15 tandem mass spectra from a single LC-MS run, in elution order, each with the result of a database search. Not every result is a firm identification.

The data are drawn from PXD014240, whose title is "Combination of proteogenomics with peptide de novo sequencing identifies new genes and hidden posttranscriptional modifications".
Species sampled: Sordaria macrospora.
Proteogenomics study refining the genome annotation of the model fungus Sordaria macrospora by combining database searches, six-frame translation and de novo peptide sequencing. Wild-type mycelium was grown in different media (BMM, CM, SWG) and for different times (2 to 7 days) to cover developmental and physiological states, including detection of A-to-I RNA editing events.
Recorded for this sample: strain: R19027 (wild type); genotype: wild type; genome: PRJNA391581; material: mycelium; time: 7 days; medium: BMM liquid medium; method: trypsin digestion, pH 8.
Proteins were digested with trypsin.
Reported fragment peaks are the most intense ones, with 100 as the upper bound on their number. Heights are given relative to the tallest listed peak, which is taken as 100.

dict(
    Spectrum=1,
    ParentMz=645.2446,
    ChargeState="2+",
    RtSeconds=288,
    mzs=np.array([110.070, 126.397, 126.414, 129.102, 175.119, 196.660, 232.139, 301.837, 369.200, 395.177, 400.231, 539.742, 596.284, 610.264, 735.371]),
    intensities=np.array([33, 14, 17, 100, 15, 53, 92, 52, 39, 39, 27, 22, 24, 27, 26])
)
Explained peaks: no ion series assigned
Leading candidate: not identified

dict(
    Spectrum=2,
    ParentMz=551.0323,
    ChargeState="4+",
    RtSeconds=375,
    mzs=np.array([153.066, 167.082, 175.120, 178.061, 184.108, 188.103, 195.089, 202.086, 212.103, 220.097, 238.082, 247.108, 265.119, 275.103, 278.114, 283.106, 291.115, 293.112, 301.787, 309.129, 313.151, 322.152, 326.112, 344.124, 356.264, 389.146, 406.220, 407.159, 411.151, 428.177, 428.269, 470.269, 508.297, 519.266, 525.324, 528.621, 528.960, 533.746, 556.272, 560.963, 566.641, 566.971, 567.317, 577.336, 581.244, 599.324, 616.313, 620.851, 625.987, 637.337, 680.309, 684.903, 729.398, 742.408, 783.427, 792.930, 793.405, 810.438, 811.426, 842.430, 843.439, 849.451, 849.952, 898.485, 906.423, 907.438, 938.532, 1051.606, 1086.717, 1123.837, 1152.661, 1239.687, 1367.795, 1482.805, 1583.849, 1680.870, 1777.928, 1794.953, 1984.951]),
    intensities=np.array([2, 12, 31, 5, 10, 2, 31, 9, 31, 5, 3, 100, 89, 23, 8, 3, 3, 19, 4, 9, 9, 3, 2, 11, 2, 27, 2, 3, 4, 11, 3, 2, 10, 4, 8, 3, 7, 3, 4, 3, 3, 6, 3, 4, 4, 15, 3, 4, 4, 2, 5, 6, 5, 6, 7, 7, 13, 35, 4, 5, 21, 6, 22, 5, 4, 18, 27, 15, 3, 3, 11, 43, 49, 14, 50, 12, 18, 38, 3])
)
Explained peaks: no ion series assigned
Leading candidate: none found

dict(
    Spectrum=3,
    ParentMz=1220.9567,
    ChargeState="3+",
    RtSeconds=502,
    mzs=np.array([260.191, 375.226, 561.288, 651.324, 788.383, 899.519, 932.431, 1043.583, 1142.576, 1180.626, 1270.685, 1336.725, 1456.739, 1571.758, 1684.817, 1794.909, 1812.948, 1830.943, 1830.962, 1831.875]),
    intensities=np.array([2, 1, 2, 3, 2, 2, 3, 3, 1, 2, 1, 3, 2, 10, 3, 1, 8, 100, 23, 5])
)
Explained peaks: no ion series assigned
Leading candidate: unassigned

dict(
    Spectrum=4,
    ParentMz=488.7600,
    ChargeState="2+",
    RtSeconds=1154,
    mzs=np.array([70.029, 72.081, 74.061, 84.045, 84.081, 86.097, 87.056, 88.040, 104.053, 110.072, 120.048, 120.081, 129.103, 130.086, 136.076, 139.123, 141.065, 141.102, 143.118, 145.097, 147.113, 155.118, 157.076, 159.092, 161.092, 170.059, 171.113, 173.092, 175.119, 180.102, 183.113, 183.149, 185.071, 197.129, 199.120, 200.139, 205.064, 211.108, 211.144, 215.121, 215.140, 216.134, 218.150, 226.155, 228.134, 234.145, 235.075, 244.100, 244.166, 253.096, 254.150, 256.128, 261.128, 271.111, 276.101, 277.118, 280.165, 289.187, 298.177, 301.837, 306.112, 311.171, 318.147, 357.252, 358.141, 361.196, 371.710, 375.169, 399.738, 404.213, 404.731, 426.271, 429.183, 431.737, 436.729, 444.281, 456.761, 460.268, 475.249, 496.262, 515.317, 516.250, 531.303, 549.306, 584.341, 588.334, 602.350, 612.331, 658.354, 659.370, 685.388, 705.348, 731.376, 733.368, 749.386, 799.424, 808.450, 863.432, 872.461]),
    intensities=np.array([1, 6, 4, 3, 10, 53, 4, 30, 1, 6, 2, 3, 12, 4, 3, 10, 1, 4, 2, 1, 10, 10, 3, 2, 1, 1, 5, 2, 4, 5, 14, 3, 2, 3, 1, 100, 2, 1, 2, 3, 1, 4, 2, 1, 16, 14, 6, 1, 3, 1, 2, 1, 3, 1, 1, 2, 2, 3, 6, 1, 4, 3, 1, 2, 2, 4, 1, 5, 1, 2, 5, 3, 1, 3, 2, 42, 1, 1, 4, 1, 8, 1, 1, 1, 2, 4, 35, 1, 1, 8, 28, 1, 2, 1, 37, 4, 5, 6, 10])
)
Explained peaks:
- 147.113: y1 +K
- 218.150: y2 +A
- 289.187: y3 +A
- 404.213: y4 +D
- 475.249: y5 +A
- 588.334: y6 +L
- 659.370: y7 +A
- 863.432: y9 +GM(+15.99)
- 171.113: b2 +IG
- 318.147: b3 +M(+15.99)
- 129.103: y1-H2O
- 130.086: y1-NH3
- 200.139: y2-H2O
- 799.424: y9-CH4SO
- 254.150: b3-CH4SO
- 143.118: a2
- 456.761: p-CH4SO^2
- 84.081: K-NH3 immonium
- 86.097: L/I immonium
- 88.040: D immonium
- 104.053: M immonium
Leading candidate: IGM(+15.99)ALADAAK
How sure: 99%
Other contenders: nothing close
PTMs: oxidation on M3; Molecular formula: C41H73N11O14S; Error: -0.5 ppm; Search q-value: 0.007; Source protein: NmrA-like domain-containing protein (SMACR_04430, A0A8S9A7G9); Position in protein: 176-185; Order not shown by the fragments: none
Likely interfering peptide: NIM(+15.99)SAPLSK [z=2] - b2 228.134, y2 234.145, b3 375.169, y4 444.281, y5 515.317, y6 602.350, y7 749.386

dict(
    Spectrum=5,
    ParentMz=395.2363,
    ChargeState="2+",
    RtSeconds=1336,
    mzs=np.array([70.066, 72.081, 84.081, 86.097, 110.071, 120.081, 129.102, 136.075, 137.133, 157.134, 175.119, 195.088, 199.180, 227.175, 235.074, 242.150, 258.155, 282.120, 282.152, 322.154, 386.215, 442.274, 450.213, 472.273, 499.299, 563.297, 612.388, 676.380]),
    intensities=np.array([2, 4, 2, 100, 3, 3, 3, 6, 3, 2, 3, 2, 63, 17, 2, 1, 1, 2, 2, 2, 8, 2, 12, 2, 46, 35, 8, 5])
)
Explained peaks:
- 175.119: y1 +R
- 322.154: y2 +M(+15.99)
- 563.297: y5 +ALG
- 282.152: y5^2
- 676.380: y6 +I
- 227.175: b2 +LI
- 258.155: y2-CH4SO
- 499.299: y5-CH4SO
- 199.180: a2
- 242.150: int ALG
- 86.097: L/I immonium
Leading candidate: LIALGM(+15.99)R
How sure: 45%
Other contenders: nothing close

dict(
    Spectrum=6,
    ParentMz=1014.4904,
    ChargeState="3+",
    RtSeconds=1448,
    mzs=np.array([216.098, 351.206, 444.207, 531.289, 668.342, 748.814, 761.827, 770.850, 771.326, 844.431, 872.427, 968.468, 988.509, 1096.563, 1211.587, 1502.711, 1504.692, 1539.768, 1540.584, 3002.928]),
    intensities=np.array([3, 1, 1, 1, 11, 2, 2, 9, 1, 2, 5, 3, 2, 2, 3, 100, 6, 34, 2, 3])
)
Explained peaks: no ion series assigned
Leading candidate: unidentified

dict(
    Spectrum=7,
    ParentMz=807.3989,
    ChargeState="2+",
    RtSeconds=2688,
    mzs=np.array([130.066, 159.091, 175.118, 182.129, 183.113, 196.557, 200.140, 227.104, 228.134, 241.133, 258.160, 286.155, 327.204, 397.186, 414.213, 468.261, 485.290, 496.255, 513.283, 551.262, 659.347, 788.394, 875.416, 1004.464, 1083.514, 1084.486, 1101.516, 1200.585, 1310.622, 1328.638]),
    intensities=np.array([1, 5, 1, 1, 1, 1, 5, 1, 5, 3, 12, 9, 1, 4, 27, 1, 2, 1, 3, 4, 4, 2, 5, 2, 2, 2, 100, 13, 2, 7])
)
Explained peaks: no ion series assigned
Leading candidate: not identified

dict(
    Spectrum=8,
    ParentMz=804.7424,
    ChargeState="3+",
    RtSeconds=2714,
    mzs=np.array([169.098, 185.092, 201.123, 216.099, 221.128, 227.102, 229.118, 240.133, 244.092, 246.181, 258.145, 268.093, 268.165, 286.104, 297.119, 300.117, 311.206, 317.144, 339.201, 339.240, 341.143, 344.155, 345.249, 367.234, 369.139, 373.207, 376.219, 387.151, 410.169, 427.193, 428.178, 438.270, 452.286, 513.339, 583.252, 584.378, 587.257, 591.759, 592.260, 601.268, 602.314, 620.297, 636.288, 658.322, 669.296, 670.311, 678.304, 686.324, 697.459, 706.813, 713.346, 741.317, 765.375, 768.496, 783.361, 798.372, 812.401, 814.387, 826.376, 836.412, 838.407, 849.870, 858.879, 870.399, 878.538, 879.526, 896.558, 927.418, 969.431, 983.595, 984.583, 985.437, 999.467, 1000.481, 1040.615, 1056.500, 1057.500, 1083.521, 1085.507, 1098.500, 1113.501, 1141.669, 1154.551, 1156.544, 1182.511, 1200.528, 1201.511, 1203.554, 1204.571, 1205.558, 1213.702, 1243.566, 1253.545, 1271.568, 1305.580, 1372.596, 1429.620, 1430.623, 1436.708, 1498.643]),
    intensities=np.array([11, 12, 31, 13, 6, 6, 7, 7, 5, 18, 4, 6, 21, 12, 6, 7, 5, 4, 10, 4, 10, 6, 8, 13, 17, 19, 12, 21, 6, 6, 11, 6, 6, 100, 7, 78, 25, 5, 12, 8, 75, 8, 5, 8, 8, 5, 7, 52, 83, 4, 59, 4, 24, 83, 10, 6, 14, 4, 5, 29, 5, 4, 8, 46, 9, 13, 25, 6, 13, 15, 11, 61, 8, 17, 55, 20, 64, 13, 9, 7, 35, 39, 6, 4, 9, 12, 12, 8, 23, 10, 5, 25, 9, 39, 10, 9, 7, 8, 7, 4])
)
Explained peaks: no ion series assigned
Leading candidate: no confident match
Part of the spectrum fits: DSTTFGYAYPETQK [z=2] - y3 376.219, y5 602.314, y6 765.375, y7 836.412, y9 1056.500

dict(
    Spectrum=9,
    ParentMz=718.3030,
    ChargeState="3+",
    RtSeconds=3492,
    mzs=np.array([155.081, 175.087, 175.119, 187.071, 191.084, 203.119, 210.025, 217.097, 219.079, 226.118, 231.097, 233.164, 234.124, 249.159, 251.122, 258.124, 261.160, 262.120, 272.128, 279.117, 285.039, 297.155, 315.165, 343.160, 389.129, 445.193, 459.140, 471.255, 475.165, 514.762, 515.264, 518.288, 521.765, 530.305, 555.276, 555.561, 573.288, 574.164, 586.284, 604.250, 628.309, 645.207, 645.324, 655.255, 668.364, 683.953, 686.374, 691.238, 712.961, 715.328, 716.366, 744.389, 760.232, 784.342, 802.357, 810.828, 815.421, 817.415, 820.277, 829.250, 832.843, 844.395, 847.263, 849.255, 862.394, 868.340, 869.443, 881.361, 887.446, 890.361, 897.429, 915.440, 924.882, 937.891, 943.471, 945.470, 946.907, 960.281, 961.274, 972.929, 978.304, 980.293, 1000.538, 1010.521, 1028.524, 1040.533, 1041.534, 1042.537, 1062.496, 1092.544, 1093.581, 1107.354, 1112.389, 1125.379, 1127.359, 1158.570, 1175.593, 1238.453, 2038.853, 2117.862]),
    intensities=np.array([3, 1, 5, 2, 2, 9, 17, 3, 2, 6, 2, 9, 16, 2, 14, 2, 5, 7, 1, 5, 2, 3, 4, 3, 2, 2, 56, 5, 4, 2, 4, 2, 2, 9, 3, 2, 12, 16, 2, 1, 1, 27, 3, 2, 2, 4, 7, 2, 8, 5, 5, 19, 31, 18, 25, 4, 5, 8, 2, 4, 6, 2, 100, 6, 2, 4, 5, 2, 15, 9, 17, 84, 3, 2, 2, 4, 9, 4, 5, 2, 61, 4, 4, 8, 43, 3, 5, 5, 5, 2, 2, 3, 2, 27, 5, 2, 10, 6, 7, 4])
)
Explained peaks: no ion series assigned
Leading candidate: unassigned

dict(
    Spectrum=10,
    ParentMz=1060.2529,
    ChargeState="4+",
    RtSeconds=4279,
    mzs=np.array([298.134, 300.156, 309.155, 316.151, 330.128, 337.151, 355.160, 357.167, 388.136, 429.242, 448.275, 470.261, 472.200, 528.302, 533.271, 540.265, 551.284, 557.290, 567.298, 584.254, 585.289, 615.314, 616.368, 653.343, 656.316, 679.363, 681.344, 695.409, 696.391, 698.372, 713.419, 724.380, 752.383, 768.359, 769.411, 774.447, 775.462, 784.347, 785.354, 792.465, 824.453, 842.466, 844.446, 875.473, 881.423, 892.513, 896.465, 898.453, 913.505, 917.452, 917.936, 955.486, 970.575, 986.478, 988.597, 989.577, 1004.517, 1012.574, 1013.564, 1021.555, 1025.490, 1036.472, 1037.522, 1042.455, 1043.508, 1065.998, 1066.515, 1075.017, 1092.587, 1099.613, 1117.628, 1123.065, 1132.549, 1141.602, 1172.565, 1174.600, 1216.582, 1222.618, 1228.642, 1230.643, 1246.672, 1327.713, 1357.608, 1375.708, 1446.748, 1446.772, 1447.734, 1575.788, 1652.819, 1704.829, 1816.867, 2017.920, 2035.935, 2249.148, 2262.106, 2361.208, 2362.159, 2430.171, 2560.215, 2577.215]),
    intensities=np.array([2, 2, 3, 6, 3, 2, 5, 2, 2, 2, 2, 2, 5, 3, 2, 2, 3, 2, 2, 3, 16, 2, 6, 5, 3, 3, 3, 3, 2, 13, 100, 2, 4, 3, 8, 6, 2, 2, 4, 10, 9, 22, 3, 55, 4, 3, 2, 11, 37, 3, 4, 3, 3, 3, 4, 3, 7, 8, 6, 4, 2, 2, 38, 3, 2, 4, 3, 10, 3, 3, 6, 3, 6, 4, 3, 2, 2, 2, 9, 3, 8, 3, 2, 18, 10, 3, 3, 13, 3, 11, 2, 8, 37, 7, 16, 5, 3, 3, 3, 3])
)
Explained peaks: no ion series assigned
Leading candidate: unknown

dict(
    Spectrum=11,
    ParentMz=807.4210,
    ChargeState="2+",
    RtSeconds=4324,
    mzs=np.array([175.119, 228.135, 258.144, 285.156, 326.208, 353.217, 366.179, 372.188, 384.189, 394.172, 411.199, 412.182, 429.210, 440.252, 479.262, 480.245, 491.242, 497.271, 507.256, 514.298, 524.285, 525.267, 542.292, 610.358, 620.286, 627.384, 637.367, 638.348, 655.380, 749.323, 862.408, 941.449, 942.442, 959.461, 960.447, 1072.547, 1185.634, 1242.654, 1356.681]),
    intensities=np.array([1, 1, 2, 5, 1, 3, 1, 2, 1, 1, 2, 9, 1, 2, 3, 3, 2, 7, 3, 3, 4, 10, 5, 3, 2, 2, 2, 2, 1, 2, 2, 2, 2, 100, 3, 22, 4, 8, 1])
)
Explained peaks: no ion series assigned
Leading candidate: no reliable match

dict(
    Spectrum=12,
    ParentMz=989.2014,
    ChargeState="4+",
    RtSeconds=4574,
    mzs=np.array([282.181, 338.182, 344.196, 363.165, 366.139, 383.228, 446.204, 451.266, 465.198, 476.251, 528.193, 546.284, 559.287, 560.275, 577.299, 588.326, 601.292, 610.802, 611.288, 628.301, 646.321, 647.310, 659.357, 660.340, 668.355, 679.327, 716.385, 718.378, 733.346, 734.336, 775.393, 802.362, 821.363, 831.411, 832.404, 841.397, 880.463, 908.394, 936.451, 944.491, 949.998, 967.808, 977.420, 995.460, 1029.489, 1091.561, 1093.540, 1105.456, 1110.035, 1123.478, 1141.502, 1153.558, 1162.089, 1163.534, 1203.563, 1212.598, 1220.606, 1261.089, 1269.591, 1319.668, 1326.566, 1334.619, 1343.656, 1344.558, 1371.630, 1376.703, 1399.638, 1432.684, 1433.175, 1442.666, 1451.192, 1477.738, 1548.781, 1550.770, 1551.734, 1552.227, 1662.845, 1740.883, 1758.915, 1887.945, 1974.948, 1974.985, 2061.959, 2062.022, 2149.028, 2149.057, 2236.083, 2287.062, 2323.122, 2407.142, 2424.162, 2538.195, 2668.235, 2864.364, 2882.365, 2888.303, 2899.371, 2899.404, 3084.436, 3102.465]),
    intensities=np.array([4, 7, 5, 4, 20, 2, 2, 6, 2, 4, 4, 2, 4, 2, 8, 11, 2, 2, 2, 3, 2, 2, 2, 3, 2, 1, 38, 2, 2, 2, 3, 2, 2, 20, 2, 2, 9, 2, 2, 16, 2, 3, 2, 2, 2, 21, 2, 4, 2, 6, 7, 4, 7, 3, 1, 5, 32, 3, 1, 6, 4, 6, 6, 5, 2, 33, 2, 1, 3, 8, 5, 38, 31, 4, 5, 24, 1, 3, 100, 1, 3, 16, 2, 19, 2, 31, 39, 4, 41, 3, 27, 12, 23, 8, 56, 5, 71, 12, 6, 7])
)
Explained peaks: no ion series assigned
Leading candidate: unidentified

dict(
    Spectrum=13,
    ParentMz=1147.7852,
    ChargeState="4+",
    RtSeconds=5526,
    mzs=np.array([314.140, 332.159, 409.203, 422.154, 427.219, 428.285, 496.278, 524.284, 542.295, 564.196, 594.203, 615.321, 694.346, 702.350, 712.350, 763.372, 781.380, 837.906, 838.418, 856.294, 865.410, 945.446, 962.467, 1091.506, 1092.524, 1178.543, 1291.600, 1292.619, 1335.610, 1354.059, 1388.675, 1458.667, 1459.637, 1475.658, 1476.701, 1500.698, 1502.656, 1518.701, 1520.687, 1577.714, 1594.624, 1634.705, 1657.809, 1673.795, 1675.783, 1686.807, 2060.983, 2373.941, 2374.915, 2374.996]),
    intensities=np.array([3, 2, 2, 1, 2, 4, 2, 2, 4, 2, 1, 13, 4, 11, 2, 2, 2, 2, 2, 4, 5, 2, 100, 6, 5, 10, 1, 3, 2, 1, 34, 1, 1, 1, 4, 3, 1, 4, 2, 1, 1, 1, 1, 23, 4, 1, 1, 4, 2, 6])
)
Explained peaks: no ion series assigned
Leading candidate: not identified

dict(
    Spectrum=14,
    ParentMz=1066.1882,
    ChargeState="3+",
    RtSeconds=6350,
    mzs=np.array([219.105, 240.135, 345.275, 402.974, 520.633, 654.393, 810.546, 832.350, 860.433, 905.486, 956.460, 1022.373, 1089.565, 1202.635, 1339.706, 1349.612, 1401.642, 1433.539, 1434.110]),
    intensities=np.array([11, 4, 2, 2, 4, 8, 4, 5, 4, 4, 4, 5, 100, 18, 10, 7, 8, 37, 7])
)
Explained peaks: no ion series assigned
Leading candidate: unknown

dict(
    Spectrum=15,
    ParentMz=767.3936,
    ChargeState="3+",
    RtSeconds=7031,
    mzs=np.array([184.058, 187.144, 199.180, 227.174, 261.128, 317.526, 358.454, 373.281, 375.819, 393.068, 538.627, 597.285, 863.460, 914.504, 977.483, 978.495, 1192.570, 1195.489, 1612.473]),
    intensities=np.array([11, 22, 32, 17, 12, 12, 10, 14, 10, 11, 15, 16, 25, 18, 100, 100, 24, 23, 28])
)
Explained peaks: no ion series assigned
Leading candidate: not identified